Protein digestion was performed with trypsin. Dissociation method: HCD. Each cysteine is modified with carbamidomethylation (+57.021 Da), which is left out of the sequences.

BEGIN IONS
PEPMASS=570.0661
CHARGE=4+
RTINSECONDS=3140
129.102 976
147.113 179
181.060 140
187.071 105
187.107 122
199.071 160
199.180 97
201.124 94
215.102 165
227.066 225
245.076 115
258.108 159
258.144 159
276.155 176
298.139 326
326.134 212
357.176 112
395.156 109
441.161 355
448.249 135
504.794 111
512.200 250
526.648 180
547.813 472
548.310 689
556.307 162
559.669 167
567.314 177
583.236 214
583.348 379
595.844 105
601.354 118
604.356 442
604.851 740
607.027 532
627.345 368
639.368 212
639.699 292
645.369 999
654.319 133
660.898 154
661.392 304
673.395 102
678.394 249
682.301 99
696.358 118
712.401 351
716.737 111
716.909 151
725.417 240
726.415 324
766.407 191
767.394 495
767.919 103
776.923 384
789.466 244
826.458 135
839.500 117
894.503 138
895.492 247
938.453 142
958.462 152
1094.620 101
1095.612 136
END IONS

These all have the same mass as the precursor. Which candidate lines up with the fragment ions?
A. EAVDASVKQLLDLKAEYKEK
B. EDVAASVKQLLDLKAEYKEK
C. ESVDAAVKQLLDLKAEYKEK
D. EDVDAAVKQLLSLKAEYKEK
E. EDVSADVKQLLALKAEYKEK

It is D, EDVDAAVKQLLSLKAEYKEK.

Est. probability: 0.99
Ions assigned:
y1: 147.113
y2: 276.155
y4: 567.314
y5: 696.358
y6: 767.394
y7: 895.492
y7 2+: 448.249
y8 2+: 504.794
y9: 1095.612
y9 2+: 548.310
y10 2+: 604.851
y11 2+: 661.392
y12 2+: 725.417
y13 2+: 789.466
y13 3+: 526.648
y14 3+: 559.669
y15 3+: 583.348
y16 3+: 607.027
y17 3+: 645.369
y18 3+: 678.394
y19 3+: 716.737
b2: 245.076
y1-H2O: 129.102
y2-H2O: 258.144
y10-H2O 2+: 595.844
y12-NH3 2+: 716.909
b2-H2O: 227.066
b3-H2O: 326.134
b4-H2O: 441.161
b5-H2O: 512.200
b6-H2O: 583.236
b7-H2O: 682.301
b9-H2O: 938.453
DA internal: 187.071
DV-CO internal: 187.107
LS internal: 201.124
DV internal: 215.102
DAA internal: 258.108
VDAA internal: 357.176